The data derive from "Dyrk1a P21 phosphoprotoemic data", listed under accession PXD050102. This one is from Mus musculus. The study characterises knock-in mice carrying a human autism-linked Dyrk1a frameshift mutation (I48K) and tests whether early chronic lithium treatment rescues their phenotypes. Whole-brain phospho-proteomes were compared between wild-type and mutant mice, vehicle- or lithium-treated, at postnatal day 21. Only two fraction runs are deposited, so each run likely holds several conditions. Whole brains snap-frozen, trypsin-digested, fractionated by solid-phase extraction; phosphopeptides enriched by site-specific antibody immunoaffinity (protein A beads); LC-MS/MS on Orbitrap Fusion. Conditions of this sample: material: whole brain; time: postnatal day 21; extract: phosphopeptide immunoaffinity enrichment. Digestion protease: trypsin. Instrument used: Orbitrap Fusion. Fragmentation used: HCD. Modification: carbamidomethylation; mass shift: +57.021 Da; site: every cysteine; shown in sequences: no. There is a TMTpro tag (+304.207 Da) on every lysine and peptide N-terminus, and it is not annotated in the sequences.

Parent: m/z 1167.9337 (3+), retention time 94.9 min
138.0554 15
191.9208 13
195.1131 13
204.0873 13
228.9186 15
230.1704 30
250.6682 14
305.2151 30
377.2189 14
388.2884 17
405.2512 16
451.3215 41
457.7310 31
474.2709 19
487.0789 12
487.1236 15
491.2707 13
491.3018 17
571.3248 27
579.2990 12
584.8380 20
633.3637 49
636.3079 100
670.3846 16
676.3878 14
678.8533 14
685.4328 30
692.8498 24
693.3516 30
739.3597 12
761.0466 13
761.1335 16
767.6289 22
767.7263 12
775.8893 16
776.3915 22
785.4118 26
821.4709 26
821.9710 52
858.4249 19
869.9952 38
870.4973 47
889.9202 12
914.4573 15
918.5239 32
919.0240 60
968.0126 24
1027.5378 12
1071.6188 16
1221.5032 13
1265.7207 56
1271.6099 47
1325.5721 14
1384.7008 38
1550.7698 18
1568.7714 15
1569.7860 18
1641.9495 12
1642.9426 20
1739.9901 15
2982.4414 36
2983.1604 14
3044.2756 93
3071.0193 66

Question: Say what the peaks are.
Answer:
- int(PP), 195.1131
- intact tag, 305.2151
- int(PPPL), 405.2512
- y1, 451.3215
- b5^2, 457.7310
- y8^2, 584.8380
- y9^2, 633.3637
- b8^2, 636.3079
- b3, 670.3846
- y3, 685.4328
- b9^2, 692.8498
- b9^2 isotope, 693.3516
- b11-H2O^2, 775.8893
- b11-H2O^2 isotope, 776.3915
- b4, 785.4118
- y13-H3PO4^2, 821.4709
- y14-H3PO4^2, 869.9952
- y14-H3PO4^2 isotope, 870.4973
- b5, 914.4573
- y15-H3PO4^2, 918.5239
- y15-H3PO4^2 isotope, 919.0240
- b6, 1027.5378
- y7, 1071.6188
- y9, 1265.7207
- b8, 1271.6099
- b9, 1384.7008
- b11-H2O, 1550.7698
- b11, 1568.7714
- b11 isotope, 1569.7860

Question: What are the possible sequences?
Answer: EVHDELEDLPSPPPPLS(ph)PPPTTSPHK
Reliability: very high, 98%